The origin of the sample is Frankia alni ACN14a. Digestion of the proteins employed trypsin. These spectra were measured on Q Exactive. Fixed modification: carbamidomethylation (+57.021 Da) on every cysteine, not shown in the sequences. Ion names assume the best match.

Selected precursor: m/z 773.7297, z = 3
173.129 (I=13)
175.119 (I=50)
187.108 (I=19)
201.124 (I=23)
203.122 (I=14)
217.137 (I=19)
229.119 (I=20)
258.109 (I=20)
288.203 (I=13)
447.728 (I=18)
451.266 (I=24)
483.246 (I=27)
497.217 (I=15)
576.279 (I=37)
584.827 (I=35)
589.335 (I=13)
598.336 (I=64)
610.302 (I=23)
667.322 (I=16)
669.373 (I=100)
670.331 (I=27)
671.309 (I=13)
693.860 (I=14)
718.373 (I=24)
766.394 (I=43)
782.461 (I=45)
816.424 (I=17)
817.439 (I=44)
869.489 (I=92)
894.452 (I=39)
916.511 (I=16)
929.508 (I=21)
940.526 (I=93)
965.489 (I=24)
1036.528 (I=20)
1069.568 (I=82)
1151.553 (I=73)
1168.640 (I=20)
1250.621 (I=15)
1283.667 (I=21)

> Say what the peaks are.
y1 175.119, y2 288.203, y3 451.266, y4 598.336, y5 669.373, y6 782.461, y7 869.489, y8 940.526, y9 1069.568, y10 1168.640, y10++ 584.827, y11 1283.667, b4 497.217, b5 610.302, b6 667.322, b7 766.394, b8 894.452, b8++ 447.728, b9 965.489, b9++ 483.246, b10 1036.528, b11 1151.553, b11++ 576.279, b12 1250.621, a2 217.137, int SL-CO 173.129, int SL 201.124, int LD 229.119, int AAD 258.109

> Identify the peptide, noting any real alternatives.
- MLDHIGVQAADVEASLAFYLR: 99%

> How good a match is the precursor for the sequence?
Since the calculated m/z is 773.7316, the error works out to -2.4 ppm.

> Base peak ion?
m/z 669.373 is identified as y5, representing the last 5 residues (AFYLR), charge 1+.